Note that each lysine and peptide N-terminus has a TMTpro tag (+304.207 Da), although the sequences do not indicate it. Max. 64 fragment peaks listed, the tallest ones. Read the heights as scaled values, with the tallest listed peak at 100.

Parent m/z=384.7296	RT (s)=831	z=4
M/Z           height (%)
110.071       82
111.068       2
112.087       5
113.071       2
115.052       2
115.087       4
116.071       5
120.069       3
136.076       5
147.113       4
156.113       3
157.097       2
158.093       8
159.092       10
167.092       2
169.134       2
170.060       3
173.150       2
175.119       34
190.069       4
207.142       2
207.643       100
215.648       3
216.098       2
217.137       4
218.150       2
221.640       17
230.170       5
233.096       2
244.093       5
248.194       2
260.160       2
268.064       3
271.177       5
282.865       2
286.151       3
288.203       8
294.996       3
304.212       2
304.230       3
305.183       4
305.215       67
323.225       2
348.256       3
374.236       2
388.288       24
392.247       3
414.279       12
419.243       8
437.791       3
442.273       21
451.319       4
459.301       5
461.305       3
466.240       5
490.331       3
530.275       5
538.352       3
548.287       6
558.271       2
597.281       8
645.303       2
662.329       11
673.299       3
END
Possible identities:
  HKNEMLR, 99%
Modified residues: only the fixed ones | Molecular formula: C54[13C]14H116N16[15N]4O17S | Mass error: -0.4 ppm | Order taken from the database: none
Annotation: immonium H = 110.07 | immonium R-NH3 = 112.09 | y1-NH3 = 158.09 | y1 = 175.12 | b1++ = 221.64 | y2-NH3 = 271.18 | y2 = 288.20 | cleaved tag = 305.22 | a1 = 414.28 | y3 = 419.24 | b2++ = 437.79 | b1 = 442.27 | y4-H2O = 530.28 | y4 = 548.29 | y5-NH3 = 645.30 | y5 = 662.33

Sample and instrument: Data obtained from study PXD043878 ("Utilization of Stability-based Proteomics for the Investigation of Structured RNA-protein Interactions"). Source organism: Homo sapiens. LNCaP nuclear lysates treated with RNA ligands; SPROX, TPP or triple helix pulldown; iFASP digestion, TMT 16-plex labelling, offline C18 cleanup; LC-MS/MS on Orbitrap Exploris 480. Recorded for this sample: strain: LNCaP; material: nuclear lysate. Protein cleavage by trypsin. Spectra from Orbitrap Exploris 480, fragmentation method HCD.